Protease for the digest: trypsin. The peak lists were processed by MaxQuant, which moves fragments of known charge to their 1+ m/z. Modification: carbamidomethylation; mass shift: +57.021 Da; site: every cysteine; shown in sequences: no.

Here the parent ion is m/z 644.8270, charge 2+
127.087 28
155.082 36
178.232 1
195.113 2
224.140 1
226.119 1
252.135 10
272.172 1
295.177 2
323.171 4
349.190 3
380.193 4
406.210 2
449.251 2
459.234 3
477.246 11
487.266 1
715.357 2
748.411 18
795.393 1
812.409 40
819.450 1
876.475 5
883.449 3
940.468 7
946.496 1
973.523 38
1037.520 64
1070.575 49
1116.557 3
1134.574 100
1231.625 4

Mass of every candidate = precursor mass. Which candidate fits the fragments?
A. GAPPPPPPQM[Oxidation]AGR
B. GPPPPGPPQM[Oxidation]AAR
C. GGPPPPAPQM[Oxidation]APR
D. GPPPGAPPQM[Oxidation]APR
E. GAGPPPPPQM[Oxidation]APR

Answer D: GPPPGAPPQM[Oxidation]APR. b and y ions matched to peaks: 3 for A, 7 for B, 5 for C, 13 for D and 6 for E.

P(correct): 95%
What each peak is: 272.172 -> y2; 715.357 -> y6; 812.409 -> y7; 883.449 -> y8; 940.468 -> y9; 1037.520 -> y10; 1134.574 -> y11; 1231.625 -> y12; 155.082 -> b2; 252.135 -> b3; 349.190 -> b4; 406.210 -> b5; 477.246 -> b6; 748.411 -> y7-CH4SO; 819.450 -> y8-CH4SO; 876.475 -> y9-CH4SO; 973.523 -> y10-CH4SO; 1070.575 -> y11-CH4SO; 459.234 -> b6-H2O; 127.087 -> a2; 224.140 -> a3; 449.251 -> a6; 195.113 -> int(PP); 226.119 -> int(PQ); 323.171 -> int(PPQ)